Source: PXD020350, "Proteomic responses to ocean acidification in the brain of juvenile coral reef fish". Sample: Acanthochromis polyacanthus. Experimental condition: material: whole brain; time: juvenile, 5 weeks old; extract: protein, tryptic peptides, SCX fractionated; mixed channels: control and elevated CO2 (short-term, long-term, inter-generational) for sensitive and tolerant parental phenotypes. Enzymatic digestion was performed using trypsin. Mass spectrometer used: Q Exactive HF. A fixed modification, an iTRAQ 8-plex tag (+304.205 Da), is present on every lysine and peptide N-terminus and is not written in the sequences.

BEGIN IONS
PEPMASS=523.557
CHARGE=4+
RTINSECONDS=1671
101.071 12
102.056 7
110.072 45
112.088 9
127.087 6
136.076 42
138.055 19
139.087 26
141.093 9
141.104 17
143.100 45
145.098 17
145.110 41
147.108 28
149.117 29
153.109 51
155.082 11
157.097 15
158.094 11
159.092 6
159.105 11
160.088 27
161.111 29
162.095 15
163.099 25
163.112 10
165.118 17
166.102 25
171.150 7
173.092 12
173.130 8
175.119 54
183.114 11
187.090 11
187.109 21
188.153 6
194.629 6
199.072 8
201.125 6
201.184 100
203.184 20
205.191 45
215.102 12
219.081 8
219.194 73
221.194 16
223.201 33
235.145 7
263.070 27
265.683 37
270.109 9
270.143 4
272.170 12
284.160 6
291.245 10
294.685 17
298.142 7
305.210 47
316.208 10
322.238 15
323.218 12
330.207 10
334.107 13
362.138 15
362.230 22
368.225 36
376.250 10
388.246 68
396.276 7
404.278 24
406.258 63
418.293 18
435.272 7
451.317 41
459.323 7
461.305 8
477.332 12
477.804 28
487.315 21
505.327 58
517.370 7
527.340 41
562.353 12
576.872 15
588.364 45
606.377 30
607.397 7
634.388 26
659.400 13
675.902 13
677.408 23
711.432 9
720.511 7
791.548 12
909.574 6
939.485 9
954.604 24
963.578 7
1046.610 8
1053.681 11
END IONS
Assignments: {"y1 +R": 175.119, "y3 +LK": 720.511, "y4 +A": 791.548, "y4 2+": 396.276, "y5 +Y": 954.604, "y5 2+": 477.804, "y6 +V": 1053.681, "y6 2+": 527.340, "y7 2+ +V": 576.872, "y8 2+ +D": 634.388, "b1 +T": 406.258, "b2 +V": 505.327, "b3 +T": 606.377, "b4 +A": 677.408, "b6 +M[+15.9949]D": 939.485, "y1-NH3": 158.094, "b2-H2O": 487.315, "b3-H2O": 588.364, "b4-H2O": 659.400, "a2": 477.332, "internal AM[+15.9949]D": 334.107, "internal M[+15.9949]DV": 362.138, "immonium R-NH3": 112.088, "immonium Y": 136.076, "whole tag": 305.210}
Peptide call: TVTAM[+15.9949]DVVYALKR (0.99)
Modified residues: oxidation on M5 | Intensity explained: 31% | Backbone bonds with an ion: 11 of 12 | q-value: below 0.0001 | Observed mass: 2090.199 Da